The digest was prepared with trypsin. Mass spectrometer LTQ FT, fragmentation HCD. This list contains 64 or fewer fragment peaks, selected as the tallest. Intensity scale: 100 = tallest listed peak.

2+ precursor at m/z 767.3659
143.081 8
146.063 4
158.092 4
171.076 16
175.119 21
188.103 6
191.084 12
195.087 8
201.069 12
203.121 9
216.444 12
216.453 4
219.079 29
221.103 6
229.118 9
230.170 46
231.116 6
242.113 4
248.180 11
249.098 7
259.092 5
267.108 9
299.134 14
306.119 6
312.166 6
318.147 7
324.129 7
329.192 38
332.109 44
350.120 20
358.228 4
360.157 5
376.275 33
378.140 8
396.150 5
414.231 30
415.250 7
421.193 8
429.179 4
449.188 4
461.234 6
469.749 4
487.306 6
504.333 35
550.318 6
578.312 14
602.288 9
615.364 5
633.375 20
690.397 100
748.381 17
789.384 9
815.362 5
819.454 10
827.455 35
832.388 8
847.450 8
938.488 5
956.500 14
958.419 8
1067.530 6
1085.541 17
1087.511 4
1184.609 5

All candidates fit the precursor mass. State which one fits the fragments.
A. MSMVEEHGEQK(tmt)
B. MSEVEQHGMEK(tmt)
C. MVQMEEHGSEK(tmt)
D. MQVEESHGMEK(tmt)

Option A. b and y ions matched: 12 for A, 2 for B, 2 for C and 1 for D.

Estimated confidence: 99%
Fragment ions: y(1) = 376.275; y(2) = 504.333; y(3) = 633.375; y(4) = 690.397; y(5) = 827.455; y(5)++ = 414.231; y(6) = 956.500; y(7) = 1085.541; y(8) = 1184.609; b(2) = 219.079; b(3) = 350.120; b(4) = 449.188; y(2)-NH3 = 487.306; y(3)-H2O = 615.364; y(6)-H2O = 938.488; y(6)-H2O++ = 469.749; y(7)-H2O = 1067.530; b(2)-H2O = 201.069; b(3)-H2O = 332.109; a(2) = 191.084; a(4) = 421.193; HG internal = 195.087; MV-CO internal = 203.121; VE internal = 229.118; MV internal = 231.116; EH-H2O internal = 249.098; EE internal = 259.092; EH internal = 267.108; EHG-H2O internal = 306.119; SMV internal = 318.147; EHG internal = 324.129; MVE internal = 360.157; EEH-H2O internal = 378.140; EEH internal = 396.150; whole tag = 230.170